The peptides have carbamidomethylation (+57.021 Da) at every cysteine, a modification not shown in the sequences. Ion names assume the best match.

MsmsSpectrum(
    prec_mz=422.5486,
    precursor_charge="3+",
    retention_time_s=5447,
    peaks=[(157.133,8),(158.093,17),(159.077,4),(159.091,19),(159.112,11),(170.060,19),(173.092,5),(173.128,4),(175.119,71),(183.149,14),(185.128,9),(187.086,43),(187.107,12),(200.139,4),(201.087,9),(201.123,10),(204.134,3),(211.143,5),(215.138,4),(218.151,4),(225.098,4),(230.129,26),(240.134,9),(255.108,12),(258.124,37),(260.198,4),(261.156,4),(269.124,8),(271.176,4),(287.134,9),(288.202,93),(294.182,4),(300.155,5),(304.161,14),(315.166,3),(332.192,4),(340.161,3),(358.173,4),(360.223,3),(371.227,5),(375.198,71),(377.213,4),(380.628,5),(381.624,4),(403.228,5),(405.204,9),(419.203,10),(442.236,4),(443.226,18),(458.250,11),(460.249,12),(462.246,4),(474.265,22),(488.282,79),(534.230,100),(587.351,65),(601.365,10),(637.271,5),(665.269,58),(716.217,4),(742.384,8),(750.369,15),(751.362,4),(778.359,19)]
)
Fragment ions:
175.119	y1 +R
304.161	y2 +E
375.198	y3 +A
488.282	y4 +L
601.365	y5 +L
419.203	b3 +DRF
534.230	b4 +D
665.269	b5 +M
778.359	b6 +L
158.093	y1-NH3
287.134	y2-NH3
358.173	y3-NH3
255.108	b2-NH3
637.271	a5
157.133	int. LA-CO
173.092	int. AE-CO
185.128	int. LA
201.087	int. AE
Putative peptide: DRFDMLLAER - confident, 99%
Modified residues: none
Elemental formula: C54H88N16O17S
Matched intensity: 47%
Protein: Aminomethyl transferase family protein (SPO1628, Q5LSY6)
Observed mass: 1264.624 Da

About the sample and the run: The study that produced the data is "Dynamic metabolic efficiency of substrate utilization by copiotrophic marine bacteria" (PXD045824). Species in the dataset: Alteromonas macleodii and Ruegeria pomeroyi DSS-3. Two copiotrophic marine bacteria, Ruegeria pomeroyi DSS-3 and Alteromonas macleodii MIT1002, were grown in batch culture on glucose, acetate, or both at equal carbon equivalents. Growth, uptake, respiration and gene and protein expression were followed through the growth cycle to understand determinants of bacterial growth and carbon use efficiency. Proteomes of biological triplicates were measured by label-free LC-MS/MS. Experimental condition: strain: DSS-3; material: cells; medium: acetate. The proteins underwent trypsin digestion. Instrument for these spectra: Orbitrap Fusion.